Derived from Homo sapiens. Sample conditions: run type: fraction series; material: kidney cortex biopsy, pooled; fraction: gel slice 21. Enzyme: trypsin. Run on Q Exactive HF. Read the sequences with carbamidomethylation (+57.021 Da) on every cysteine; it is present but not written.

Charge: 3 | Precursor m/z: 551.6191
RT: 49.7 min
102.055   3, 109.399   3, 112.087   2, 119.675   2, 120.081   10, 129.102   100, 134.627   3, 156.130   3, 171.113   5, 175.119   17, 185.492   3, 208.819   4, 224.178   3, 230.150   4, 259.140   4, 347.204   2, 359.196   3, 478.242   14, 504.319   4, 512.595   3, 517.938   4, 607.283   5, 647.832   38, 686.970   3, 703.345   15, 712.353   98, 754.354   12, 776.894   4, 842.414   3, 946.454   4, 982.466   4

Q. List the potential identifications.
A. TKEGVREVFEMATR (99%)

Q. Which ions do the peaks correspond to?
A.
102.055 immonium E
112.087 immonium R-NH3
120.081 immonium F
175.119 y1
230.150 b2
259.140 y2-NH3
347.204 y3
359.196 b3
478.242 y4
517.938 y13^3+
607.283 y5
647.832 y11^2+
703.345 y12-H2O^2+
712.353 y12^2+
754.354 y6
982.466 y8